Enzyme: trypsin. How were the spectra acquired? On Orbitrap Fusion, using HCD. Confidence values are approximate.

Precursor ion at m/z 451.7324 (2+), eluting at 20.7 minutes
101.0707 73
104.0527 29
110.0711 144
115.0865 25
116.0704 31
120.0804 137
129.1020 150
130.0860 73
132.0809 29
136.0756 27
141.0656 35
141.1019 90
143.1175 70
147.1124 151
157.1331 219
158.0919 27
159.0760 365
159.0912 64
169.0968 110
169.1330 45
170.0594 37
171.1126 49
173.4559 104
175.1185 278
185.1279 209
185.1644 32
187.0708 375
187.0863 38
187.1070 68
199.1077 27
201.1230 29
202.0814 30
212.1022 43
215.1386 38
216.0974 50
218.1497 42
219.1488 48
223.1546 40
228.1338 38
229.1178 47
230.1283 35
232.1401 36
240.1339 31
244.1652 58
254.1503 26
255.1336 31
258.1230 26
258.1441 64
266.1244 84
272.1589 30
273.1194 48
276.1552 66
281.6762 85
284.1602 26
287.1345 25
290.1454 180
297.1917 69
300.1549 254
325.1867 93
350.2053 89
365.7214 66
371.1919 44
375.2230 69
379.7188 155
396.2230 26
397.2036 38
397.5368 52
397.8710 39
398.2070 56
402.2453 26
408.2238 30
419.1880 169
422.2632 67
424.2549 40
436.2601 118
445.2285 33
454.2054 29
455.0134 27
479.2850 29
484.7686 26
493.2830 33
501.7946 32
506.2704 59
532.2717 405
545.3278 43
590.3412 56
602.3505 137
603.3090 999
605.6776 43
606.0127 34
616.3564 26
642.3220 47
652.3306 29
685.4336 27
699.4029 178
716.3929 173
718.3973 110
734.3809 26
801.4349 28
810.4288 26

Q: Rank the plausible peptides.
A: DAIALEDR
ID confidence: almost certain, 99%

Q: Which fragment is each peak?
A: 158.0919: y1-NH3; 159.0760: a2; 175.1185: y1; 187.0708: b2; 258.1230: y4-NH3++; 272.1589: a3; 273.1194: y2-NH3; 290.1454: y2; 300.1549: b3; 371.1919: b4; 419.1880: y3; 532.2717: y4; 603.3090: y5; 716.3929: y6